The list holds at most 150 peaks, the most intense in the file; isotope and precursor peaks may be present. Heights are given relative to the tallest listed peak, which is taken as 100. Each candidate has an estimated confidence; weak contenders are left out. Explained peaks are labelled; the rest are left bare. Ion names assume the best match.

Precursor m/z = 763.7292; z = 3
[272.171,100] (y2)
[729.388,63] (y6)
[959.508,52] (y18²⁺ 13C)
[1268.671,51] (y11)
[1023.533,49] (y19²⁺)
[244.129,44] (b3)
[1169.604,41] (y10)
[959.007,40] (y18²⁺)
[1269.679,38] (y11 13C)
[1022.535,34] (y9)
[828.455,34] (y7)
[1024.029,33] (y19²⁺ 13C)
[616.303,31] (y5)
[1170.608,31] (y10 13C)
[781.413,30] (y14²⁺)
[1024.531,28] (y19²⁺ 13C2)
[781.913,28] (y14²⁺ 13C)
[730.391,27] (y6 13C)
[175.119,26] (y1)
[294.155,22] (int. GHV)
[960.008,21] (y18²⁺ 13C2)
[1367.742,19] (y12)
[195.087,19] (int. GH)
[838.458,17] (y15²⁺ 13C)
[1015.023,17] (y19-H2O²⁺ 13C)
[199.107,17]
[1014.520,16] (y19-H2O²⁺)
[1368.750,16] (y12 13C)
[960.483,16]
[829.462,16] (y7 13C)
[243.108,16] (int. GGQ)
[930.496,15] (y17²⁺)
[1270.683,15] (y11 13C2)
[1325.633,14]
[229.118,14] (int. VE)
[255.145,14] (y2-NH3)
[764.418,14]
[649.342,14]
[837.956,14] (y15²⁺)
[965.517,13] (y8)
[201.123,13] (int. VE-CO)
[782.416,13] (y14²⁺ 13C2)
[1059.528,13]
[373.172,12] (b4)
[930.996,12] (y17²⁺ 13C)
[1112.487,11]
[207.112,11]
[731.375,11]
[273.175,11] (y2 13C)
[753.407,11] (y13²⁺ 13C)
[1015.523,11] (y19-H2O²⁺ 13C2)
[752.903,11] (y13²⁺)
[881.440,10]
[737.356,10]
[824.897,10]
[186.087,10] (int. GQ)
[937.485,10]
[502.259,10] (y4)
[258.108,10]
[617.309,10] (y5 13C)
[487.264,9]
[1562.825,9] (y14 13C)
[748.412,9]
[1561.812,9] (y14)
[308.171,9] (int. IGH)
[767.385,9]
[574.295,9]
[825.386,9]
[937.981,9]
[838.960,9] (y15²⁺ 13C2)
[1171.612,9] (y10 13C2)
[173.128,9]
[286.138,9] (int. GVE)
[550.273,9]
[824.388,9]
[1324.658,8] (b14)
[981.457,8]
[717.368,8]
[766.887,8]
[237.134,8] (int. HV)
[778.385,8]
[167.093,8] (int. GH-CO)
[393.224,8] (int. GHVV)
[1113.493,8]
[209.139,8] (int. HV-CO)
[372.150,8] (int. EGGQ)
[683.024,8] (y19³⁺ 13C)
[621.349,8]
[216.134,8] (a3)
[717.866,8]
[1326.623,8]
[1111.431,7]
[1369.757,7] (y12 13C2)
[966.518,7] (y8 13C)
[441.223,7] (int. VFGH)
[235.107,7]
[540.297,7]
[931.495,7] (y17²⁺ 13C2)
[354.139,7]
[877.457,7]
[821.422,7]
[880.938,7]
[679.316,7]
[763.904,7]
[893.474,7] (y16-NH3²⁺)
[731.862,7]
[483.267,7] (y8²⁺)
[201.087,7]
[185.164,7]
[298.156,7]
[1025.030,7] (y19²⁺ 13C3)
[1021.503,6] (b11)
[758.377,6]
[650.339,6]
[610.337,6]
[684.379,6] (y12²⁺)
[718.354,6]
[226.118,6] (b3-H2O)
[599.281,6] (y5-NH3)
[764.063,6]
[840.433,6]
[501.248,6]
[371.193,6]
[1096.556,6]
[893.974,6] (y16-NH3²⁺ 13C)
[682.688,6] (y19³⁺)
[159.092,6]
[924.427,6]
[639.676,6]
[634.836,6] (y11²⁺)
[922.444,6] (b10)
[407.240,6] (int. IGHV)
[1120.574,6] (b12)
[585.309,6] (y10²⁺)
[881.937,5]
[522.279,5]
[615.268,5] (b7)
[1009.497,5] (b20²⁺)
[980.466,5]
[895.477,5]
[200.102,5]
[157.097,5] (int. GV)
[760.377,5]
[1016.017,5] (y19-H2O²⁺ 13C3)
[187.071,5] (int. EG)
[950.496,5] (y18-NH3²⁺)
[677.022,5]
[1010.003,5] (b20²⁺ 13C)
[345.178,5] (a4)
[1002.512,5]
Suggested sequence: SGVEGGQIGHVVFGHVINTEPR
Probability correct: 99%
Could also be: none in contention
Modified residues: none | Chemical formula: C100H157N31O31 | Backbone bonds with an ion: 17 of 21 | Source protein: Beta-ketothiolase (bktB, Q5LWU3) | Location: 41-62 | Precursor neutral mass: 2288.166 Da

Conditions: Organisms in this study: Alteromonas macleodii and Ruegeria pomeroyi DSS-3. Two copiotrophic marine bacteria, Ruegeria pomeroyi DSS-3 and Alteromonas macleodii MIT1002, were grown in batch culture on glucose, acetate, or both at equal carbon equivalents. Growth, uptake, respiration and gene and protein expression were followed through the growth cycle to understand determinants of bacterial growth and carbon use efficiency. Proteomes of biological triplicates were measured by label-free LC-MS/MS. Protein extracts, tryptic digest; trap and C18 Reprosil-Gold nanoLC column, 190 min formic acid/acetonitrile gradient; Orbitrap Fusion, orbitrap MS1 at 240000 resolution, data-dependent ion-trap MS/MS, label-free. Experimental condition: strain: DSS-3; material: cells; medium: glucose + acetate. The sample was digested using trypsin. The instrument was Orbitrap Fusion.